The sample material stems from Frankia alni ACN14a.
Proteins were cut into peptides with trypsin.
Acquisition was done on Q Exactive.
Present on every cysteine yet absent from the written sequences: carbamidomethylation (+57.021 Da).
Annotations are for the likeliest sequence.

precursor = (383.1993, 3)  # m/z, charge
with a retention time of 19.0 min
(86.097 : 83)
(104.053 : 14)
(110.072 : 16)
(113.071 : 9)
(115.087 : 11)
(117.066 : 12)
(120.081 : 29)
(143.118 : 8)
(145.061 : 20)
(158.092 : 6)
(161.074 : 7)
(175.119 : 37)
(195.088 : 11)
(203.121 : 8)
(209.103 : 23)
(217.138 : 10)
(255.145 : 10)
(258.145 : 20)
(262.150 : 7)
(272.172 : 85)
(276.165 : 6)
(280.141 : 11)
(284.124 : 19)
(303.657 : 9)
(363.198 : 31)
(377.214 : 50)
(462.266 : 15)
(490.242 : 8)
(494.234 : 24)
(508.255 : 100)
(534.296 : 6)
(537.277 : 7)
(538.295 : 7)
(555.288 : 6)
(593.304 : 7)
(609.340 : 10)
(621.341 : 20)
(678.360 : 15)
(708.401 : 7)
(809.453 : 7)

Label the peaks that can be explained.
imm. H 110.072
y1-NH3 158.092
y1 175.119
b2 209.103
y2-NH3 255.145
y2 272.172
b3 280.141
internal PAD 284.124
b5 494.234
y5-H2O 537.277
y5 555.288
b6 593.304

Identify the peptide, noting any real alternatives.
AHAVDVPADPR, firm, 99%
Probably co-isolated: SGLMTTR [z=2] - b2 145.061, b3 258.145, y2 276.165, y3 377.214, y4 508.255, y5 621.341, y6 678.360